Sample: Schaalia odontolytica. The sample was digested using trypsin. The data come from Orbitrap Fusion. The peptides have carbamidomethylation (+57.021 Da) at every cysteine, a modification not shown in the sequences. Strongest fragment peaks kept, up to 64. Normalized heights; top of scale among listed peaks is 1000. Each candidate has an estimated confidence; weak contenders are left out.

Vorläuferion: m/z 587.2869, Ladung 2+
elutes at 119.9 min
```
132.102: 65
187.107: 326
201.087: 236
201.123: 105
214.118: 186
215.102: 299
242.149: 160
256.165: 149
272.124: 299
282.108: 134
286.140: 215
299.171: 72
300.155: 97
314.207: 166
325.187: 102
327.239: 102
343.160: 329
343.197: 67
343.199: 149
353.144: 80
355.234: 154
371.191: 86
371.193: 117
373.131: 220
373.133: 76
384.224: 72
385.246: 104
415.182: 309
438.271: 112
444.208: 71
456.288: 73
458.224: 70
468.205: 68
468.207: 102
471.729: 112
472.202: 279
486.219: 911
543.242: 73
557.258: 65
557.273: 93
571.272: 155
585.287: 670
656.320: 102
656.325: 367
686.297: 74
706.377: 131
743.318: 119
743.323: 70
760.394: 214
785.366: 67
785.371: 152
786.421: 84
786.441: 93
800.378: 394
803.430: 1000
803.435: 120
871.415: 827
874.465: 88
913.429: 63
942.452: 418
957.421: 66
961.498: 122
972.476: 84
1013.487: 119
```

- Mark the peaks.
  215.102 b2 | 286.140 b3 | 415.182 b4 | 486.219 b5 | 585.287 b6 | 656.325 b7 | 785.366 b8 | 957.421 b10 | 371.193 y4-18 | 571.272 y6-18 | 468.207 b5-18 | 187.107 a2 | 458.224 a5 | 242.149 internal AVA | 272.124 internal AEA | 300.155 internal VAE | 371.191 internal VAEA | 373.133 internal AEGD

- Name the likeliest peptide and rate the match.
  DVAEAVAEGDVV
Confidence in the match: almost certain, 99%